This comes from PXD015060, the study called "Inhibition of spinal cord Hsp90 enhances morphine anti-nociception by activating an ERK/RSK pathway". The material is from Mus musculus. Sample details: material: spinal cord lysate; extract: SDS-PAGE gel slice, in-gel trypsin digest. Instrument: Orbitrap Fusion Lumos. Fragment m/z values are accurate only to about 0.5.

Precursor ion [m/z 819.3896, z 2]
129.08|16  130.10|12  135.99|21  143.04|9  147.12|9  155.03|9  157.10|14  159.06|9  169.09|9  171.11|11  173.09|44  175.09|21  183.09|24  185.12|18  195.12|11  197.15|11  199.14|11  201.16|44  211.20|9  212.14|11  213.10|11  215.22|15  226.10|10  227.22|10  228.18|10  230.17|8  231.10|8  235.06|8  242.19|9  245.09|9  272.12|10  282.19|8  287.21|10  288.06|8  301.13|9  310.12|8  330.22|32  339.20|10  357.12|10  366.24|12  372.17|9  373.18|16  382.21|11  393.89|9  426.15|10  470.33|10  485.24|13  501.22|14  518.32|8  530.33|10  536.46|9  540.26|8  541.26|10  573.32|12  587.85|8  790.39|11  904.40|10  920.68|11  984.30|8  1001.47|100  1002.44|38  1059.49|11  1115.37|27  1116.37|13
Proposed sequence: S[Phospho]LELNPNNCTALLR (98%)
Modified residues: phosphorylation on S1
Precursor error: +0.1 ppm
Protein's organism: Mus musculus
Order not fixed by the main ion series: S1-L4, N8-C9, T10-L13
Fragment ions: 157.10: y_1-18, 175.09: y_1, 183.09: b_2-98, 382.21: a_3, 501.22: y_9^2, 573.32: y_5, 790.39: y_7, 904.40: y_8, 1001.47: y_9, 1002.44: y_9 iso1, 1115.37: y_10, 1116.37: y_10 iso1